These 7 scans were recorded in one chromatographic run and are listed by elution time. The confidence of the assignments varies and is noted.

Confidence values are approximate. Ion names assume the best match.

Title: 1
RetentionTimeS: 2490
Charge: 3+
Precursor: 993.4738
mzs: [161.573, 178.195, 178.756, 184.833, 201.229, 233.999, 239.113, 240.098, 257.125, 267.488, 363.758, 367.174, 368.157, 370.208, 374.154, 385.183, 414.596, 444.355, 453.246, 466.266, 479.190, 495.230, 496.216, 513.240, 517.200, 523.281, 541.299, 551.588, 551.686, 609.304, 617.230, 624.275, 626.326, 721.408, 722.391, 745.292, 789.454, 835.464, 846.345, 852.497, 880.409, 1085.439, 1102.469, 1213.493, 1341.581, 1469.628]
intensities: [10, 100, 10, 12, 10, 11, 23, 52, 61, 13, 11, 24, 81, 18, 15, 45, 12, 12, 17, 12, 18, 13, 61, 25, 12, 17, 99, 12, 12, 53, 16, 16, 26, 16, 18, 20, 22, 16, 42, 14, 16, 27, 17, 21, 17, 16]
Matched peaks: y3 +HMS = 374.154; y5 +QN(+0.98) = 617.230; y6 +Q = 745.292; y7 +T = 846.345; y9 +QQ = 1102.469; b2 +QQ = 257.125; b3 +Q = 385.183; b4 +Q = 513.240; b5 +L = 626.326; b7 +LI = 852.497; y8-NH3^2+ = 479.190; y9-NH3 = 1085.439; y10-NH3 = 1213.493; y12-NH3 = 1469.628; b2-H2O = 239.113; b2-NH3 = 240.098; b3-H2O = 367.174; b3-NH3 = 368.157; b4-H2O = 495.230; b4-NH3 = 496.216; b5-NH3 = 609.304; b6-H2O = 721.408; b6-NH3 = 722.391; b7-NH3 = 835.464; internal-QQL = 370.208
Assignment: QQQQLLIQQQQQQQQQQTQQN(+0.98)HMS
Match probability: 0.80
Alternative assignments: QQQQLLIQQQQQQQQQQTQQ(+0.98)NHMS, 0.10
Too few site-determining ions to place the modification firmly.

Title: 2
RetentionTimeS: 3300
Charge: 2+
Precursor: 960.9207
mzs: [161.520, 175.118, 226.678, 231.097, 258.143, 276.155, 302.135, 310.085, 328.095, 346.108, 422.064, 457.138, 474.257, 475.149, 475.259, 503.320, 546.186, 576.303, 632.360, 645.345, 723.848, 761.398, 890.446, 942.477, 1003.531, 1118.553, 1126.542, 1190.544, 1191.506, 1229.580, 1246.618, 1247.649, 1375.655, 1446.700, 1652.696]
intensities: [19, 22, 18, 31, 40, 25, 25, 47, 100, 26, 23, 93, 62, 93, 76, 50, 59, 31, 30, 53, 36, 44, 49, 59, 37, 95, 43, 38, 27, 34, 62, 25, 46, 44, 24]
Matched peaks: y2 +EK = 276.155; y4 +KV = 503.320; y5 +E = 632.360; y6 +E = 761.398; y7 +E = 890.446; y8 +I = 1003.531; y9 +D = 1118.553; y10 +Q = 1246.618; y11 +E = 1375.655; y12 +A = 1446.700; y12^2+ = 723.848; b3 +C(+39.99)TT = 346.108; b4 +E = 475.149; b5 +A = 546.186; y2-H2O = 258.143; y10-NH3 = 1229.580; b3-H2O = 328.095; b4-H2O = 457.138; internal-TE = 231.097; internal-TEA = 302.135
Assignment: C(+39.99)TTEAEQDIEEEKVEK
Match probability: 0.70
Alternative assignments: none

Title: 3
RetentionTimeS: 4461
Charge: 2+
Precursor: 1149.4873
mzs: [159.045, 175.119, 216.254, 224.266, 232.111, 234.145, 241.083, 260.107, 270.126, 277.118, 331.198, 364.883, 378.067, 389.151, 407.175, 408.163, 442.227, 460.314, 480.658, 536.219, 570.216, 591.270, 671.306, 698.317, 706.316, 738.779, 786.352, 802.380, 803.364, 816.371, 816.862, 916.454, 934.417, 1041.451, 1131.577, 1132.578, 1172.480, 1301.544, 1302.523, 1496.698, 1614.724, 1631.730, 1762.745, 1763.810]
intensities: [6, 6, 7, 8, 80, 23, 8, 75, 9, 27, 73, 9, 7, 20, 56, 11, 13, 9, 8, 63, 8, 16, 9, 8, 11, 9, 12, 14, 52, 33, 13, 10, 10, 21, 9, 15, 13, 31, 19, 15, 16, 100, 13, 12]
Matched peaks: y2 +SK = 234.145; y3 +P = 331.198; y5 +ME = 591.270; y6 +D = 706.316; y8 +LN(+0.98) = 934.417; y14 = 1631.730; y14^2+ = 816.371; y15 +M = 1762.745; b2 +C(+57.02)V = 260.107; b3 +F = 407.175; b4 +E = 536.219; y4-H2O = 442.227; y14-NH3 = 1614.724; a2 = 232.111; internal-FE = 277.118; internal-PNEND = 570.216
Assignment: C(+57.02)VFEMPNENDKLN(+0.98)DMEPSK
Match probability: 0.90
Alternative assignments: none

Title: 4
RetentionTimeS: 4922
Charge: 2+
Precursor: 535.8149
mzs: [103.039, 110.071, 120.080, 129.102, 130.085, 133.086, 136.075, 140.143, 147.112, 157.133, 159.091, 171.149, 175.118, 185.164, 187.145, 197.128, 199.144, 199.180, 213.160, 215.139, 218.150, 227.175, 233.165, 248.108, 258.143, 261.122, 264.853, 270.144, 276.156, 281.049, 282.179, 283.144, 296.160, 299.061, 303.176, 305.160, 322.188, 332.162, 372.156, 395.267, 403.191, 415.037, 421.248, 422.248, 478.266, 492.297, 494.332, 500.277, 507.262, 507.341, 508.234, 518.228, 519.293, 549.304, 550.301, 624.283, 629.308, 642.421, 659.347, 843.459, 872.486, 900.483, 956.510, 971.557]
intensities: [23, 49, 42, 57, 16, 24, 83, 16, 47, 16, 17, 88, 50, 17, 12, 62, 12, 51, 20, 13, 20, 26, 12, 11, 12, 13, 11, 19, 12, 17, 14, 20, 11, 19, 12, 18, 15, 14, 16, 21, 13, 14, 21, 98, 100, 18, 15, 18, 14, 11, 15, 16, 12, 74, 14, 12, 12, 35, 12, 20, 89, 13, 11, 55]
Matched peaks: y1 +K = 147.112; y2 +A = 218.150; y4 +PY = 478.266; y5 +A = 549.304; y8 +D(-18.01)LL = 872.486; y9 +V = 971.557; b2 +VV = 199.144; b3 +D(-18.01) = 296.160; y1-H2O = 129.102; y1-NH3 = 130.085; a2 = 171.149; internal-APY = 332.162; internal-LLAP = 395.267; Y immonium = 136.075
Assignment: VVD(-18.01)LLAPYAK
Match probability: 0.90
Alternative assignments: none

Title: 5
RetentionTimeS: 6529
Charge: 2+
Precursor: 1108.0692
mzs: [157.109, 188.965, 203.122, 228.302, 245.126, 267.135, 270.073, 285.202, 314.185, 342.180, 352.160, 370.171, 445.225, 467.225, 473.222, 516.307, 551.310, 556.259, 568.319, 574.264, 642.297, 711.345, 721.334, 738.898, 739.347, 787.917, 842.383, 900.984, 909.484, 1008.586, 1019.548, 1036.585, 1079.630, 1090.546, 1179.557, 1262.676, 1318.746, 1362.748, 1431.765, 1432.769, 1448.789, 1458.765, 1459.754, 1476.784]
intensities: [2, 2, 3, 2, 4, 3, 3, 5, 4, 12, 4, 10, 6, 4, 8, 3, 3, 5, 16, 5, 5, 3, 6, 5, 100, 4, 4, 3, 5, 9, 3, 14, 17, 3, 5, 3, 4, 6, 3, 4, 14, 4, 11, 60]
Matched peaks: y2 +TF = 267.135; y5 +PFM = 642.297; y6 +P = 739.347; y11 = 1179.557; b2 +RK = 285.202; b5 +PAD = 568.319; b9 = 1036.585; b13 = 1362.748; b14 +N = 1476.784; b14^2+ = 738.898; b17^2+ +PPF = 909.484; y6-H2O = 721.334; b9-NH3 = 1019.548; b14-H2O = 1458.765; b14-NH3 = 1459.754; b17-NH3^2+ = 900.984; a9 = 1008.586; a14 = 1448.789; internal-PF = 245.126; internal-PPF = 342.180; internal-PGTN = 370.171; internal-PGTNP = 467.225; internal-PPFM = 473.222
Assignment: RKPADLQNLAPGTNPPFMTF
Match probability: 0.90
Alternative assignments: none

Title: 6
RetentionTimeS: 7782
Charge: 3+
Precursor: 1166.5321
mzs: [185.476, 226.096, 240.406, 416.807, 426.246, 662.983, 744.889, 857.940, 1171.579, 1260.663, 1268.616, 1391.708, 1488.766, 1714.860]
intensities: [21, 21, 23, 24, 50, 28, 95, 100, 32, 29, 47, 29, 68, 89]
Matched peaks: no ion series assigned
Assignment: AEAAKSEELSC(+57.02)EMEGNLEHLPPPPM(+15.99)EVLMDK
Match probability: 0.30
Alternative assignments: none

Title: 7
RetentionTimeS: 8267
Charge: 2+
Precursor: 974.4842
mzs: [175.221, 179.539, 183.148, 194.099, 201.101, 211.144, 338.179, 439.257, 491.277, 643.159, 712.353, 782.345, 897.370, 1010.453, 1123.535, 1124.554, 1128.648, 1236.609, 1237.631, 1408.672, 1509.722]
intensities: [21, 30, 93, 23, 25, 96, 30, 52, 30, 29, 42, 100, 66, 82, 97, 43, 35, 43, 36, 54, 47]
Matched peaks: y2 +YR = 338.179; y7 = 782.345; y8 +D = 897.370; y9 +I = 1010.453; y10 +I = 1123.535; y11 +I = 1236.609; y13 +GD = 1408.672; y14 +T = 1509.722; b2 +PL = 211.144; b4 +LD = 439.257; b7 +TGD = 712.353; a2 = 183.148
Assignment: PLLDTGDIIIDGGNSEYR
Match probability: 0.99
Alternative assignments: none

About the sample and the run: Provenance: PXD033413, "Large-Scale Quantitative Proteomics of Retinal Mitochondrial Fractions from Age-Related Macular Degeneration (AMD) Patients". Sample organism: Homo sapiens. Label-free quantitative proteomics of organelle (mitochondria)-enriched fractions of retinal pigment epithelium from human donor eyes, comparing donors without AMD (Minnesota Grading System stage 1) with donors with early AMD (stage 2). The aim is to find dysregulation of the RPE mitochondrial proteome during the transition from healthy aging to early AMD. Experimental condition: material: retinal pigment epithelium, organelle-enriched fraction; clinical group: early AMD (Minnesota Grading System stage 2). Protease for the digest: trypsin. The spectra were recorded on Orbitrap Fusion Lumos.